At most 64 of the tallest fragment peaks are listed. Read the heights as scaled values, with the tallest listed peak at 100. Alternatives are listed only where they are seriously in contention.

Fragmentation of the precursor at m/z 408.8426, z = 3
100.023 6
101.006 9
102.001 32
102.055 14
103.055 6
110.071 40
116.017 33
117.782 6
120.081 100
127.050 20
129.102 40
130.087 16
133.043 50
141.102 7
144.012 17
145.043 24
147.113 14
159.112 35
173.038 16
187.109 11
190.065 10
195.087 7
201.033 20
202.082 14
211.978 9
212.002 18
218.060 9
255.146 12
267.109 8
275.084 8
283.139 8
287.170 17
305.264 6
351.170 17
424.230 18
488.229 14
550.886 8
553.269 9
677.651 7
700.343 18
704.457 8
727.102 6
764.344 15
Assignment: C[+57.0215]GGSVFEHGM[+15.9949]K - confident, 99%
Mods: carbamidomethylation on C1 and oxidation on M10
Precursor error: -0.3 ppm
Explained intensity: 54%
Bond coverage: 6 of 10
Protein: DNA topoisomerase (topB, Q0K5G1)
Protein positions: 736-746
Measured neutral mass: 1223.506 Da
Stretches of unproven order: C1-G2, S4-V5, F6-E7, G9-M10
Peak identities:
120.081 → Imm-F
133.043 → a1
110.071 → Imm-H
129.102 → y1-H2O
424.230 → y4-CH4SO
700.343 → y6-CH4SO
351.170 → y3
287.170 → y3-CH4SO
130.087 → y1-NH3
764.344 → y6
147.113 → y1
488.229 → y4
102.055 → Imm-E
202.082 → internal GGS
190.065 → a2
218.060 → b2
275.084 → b3

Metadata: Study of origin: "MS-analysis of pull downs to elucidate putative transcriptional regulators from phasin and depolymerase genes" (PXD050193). In terms of species, the sample is from Cupriavidus necator H16. Conditions of this sample: strain: Re2058/pCB113 (derived from H16); material: promoter pull-down eluate from crude protein extract; medium: mineral salts medium with canola oil and urea; treatment: promoter DNA pull-down. Digestion protease: trypsin. The data come from Q Exactive HF. Fragments with a clear isotope pattern were recalculated as singly charged ions.